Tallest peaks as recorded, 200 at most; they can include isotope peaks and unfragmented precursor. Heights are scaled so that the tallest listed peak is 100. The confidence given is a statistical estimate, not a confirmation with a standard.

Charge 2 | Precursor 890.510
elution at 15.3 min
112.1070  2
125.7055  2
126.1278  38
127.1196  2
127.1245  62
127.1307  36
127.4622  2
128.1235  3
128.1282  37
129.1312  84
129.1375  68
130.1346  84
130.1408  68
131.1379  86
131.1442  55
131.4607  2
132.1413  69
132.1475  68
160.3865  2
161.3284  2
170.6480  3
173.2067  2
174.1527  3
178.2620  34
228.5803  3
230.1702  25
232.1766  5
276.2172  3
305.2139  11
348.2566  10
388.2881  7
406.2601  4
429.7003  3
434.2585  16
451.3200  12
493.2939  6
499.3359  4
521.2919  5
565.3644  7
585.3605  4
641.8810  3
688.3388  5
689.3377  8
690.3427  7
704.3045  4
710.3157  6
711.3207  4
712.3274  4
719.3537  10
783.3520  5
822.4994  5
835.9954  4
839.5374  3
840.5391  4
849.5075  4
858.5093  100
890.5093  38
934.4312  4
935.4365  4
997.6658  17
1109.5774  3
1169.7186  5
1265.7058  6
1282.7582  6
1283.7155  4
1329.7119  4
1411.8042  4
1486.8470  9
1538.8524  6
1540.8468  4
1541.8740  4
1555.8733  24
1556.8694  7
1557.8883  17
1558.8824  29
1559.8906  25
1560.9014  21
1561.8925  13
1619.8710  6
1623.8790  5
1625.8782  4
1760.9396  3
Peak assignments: tag reporter at 126.1278, tag reporter at 127.1196, tag reporter at 127.1245, tag reporter at 127.1307, tag reporter at 128.1235, tag reporter at 128.1282, tag reporter at 129.1312, tag reporter at 129.1375, tag reporter at 130.1346, tag reporter at 130.1408, tag reporter at 131.1379, tag reporter at 131.1442, tag reporter at 132.1413, tag reporter at 132.1475, tag ion at 305.2139, a1+ at 406.2601, b1+ at 434.2585, y1+ at 451.3200, a2+ at 493.2939, b2+ at 521.2919, y2+ at 565.3644, b4-CH4SO+ at 719.3537, b4+ at 783.3520, precursor-CH4SO++ at 858.5093, precursor++ at 890.5093, y3+ at 997.6658, b6-CH4SO+ at 1265.7058, y6-CH4SO+ at 1282.7582, b6+ at 1329.7119
What it could be:
1. [+304.2071]-ESM[+15.9949]DK[+304.2071]NK[+304.2071]	0.98
Chemical formula: C57[13C]21H133N13[15N]6O24S; Share of listed intensity explained: 73%; Bonds covered: 5 of 6; Source protein: Isocitrate dehydrogenase [NAD] subunit alpha, mitochondrial (Idh3a, Q9D6R2); Taxon: Mus musculus

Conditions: Species: Mus musculus. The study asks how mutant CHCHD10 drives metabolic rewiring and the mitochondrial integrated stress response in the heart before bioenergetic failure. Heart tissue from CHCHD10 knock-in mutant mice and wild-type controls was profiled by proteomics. The sample: material: heart. The enzyme used for digestion was trypsin. MS/MS on Orbitrap Fusion Lumos, fragmentation by HCD.